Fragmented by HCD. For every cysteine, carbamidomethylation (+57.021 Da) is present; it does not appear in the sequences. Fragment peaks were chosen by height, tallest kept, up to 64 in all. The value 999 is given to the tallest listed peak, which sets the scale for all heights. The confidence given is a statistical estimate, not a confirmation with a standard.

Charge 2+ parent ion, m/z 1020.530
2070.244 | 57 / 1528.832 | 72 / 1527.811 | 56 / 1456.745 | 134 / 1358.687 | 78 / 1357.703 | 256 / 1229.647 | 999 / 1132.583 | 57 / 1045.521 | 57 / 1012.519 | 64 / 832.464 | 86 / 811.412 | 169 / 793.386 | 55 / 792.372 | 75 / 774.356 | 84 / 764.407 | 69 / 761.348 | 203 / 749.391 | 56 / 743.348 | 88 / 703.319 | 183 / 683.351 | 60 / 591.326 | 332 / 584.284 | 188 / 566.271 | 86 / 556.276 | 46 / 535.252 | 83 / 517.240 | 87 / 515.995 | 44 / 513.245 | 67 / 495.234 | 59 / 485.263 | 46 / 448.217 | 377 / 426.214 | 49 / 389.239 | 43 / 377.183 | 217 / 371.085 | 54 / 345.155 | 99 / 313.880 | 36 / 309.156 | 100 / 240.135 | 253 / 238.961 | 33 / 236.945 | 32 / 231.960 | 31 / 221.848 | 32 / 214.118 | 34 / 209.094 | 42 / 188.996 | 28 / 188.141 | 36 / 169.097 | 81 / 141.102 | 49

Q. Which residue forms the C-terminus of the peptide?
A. Arginine [R].

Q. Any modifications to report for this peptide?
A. No reportable modification.

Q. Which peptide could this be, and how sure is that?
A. PAASWAVQPHYQLPTAFR - 0.99

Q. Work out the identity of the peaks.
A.
141.102: a2
169.097: b2
240.135: b3
309.156: b4-H2O
345.155: int(ASW)
495.234: b5-H2O
513.245: b5
566.271: b6-H2O
584.284: b6
591.326: y5
683.351: b7
764.407: y13²⁺
811.412: b8
832.464: y7
1045.521: b10
1132.583: y9
1229.647: y10
1357.703: y11
1527.811: y13

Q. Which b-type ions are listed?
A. b2, b3, b5, b6, b7, b8 and b10.

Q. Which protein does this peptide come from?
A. Xaa-Arg dipeptidase (PM20D2, Q8IYS1), residues 71 to 88.

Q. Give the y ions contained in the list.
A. y5, y7, y9, y10, y11 and y13.

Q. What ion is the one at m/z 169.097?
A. The peak at m/z 169.097 belongs to b2, i.e. the first 2 residues (PA), charge 1+.